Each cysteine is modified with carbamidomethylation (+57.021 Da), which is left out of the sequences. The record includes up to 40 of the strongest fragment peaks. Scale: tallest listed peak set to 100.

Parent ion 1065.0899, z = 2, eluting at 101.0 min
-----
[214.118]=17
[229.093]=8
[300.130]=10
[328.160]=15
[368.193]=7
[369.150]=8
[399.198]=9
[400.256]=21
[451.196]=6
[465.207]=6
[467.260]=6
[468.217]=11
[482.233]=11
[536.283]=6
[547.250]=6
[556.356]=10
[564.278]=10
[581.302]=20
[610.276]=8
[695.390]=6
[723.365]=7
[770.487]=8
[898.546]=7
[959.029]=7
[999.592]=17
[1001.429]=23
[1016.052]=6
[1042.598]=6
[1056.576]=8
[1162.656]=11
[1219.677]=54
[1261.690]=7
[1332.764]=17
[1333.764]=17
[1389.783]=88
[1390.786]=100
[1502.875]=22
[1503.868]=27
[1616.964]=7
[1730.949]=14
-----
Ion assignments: 400.256 = y4, 556.356 = y5, 770.487 = y7, 898.546 = y8, 999.592 = y9, 1162.656 = y10, 1219.677 = y11, 1332.764 = y12, 1389.783 = y13, 695.390 = y13++, 1502.875 = y14, 214.118 = b2, 328.160 = b3, 399.198 = b4, 610.276 = b6-NH3, 723.365 = b7-NH3, 1056.576 = p-NH3++, 229.093 = internal NN, 300.130 = internal NNA, 1333.764 = y12 M+1, 1390.786 = y13 M+1, 1503.868 = y14 M+1
ID: VNNAS[Formyl]LIGLGYTQTLRPGVK
Est. probability: 70%
Measured neutral mass: 2128.165 Da

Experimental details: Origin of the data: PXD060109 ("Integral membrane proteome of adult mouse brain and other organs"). organism=Mus musculus. Sample conditions: genotype: wild type; material: heart; extract: integral membrane fraction (carbonate-extracted); time: adult. Protease used: trypsin.